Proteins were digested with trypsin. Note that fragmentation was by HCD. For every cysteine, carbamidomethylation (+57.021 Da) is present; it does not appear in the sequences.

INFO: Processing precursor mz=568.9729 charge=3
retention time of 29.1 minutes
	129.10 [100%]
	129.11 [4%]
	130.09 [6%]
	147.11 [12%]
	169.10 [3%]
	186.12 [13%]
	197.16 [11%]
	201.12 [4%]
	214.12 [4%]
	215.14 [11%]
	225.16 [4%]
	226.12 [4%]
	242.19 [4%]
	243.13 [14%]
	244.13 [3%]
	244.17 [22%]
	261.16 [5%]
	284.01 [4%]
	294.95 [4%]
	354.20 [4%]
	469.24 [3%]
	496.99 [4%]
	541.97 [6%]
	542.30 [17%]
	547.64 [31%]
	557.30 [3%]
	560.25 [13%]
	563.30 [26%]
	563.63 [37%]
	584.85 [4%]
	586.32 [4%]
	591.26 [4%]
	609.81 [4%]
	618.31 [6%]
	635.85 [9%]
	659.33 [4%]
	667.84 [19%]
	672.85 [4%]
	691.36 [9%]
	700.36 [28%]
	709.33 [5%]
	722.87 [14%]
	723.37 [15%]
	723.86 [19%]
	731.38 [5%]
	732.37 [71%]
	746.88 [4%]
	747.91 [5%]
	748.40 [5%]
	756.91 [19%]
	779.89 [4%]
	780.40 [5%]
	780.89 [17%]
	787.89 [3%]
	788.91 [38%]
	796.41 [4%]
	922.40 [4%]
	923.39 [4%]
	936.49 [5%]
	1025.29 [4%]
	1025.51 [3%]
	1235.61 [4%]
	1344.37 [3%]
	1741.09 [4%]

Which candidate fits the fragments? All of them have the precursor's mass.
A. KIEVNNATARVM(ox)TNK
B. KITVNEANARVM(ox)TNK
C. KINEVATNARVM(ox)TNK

Choice A (KIEVNNATARVM(ox)TNK). The matched b and y ions number 10 for A, 6 for B and 6 for C.

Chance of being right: 99%
Peak annotations: 129.10 -> y1-H2O, 129.11 -> immonium R, 130.09 -> y1-NH3, 147.11 -> y1, 225.16 -> b2-NH3, 242.19 -> b2, 244.13 -> y2-NH3, 261.16 -> y2, 354.20 -> b3-NH3, 547.64 -> precursor-CH4SO^3+, 563.30 -> precursor-NH3^3+, 563.63 -> precursor-NH3^3+ M+1, 618.31 -> y11^2+, 635.85 -> y12-CH4SO^2+, 659.33 -> y12-NH3^2+, 667.84 -> y12^2+, 700.36 -> y13-CH4SO^2+, 723.37 -> y13-H2O^2+, 723.86 -> y13-NH3^2+, 732.37 -> y13^2+, 756.91 -> y14-CH4SO^2+, 779.89 -> b14^2+, 780.40 -> y14-NH3^2+, 788.91 -> y14^2+, 936.49 -> y8, 1235.61 -> y11